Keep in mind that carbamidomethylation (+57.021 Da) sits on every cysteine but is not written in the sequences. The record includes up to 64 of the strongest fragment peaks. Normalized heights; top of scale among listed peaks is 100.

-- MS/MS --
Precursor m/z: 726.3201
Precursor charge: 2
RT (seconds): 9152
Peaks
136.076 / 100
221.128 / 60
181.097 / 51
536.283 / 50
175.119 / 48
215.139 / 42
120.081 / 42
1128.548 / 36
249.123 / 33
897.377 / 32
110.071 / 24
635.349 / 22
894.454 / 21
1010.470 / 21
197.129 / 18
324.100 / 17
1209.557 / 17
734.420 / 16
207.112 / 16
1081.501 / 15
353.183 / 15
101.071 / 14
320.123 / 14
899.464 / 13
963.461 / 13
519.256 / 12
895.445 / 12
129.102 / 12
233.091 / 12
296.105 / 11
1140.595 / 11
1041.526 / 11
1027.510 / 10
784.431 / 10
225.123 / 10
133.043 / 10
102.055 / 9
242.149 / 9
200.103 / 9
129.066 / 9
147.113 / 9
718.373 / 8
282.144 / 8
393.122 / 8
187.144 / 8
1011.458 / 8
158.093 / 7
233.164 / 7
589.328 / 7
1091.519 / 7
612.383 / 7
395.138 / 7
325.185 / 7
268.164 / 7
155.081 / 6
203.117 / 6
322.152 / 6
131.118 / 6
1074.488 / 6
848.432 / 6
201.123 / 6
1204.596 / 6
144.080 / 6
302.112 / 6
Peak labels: 136.076 Imm-Y | 536.283 y4 | 175.119 y1 | 120.081 Imm-F | 1128.548 y9 | 635.349 y5 | 894.454 y7 | 324.100 b2 | 734.420 y6 | 519.256 y4-NH3 | 296.105 a2 | 1041.526 y8 | 133.043 Imm-C(cam) | 393.122 b3-H2O | 158.093 y1-NH3 | 395.138 int(CSF)
Leading candidate: YCSFCVVPYTR (0.90)
Mods: only the fixed ones | Molecular formula: C65H94N16O18S2 | Theoretical neutral mass: 1450.6373 Da | Backbone bonds with an ion: 7 of 10 | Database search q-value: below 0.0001 | Protein: tRNA-2-methylthio-N(6)-dimethylallyladenosine synthase (miaB, Q7WMN3) | Residues: 184-194 | Species: Bordetella bronchiseptica
Likely co-fragmented peptide: TFLQDGDQIIM(ox)R/2 at m/z 726.86, with 249.123 b2 | 322.152 y2 | 848.432 y7 | 963.461 y8 | 1091.519 y9 | 1204.596 y10

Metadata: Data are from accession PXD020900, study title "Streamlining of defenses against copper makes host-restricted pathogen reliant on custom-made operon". This sample is of Bordetella bronchiseptica origin. Experimental condition: material: cells; medium: Stainer-Scholte medium. The sample was digested using trypsin. The instrument was Q Exactive.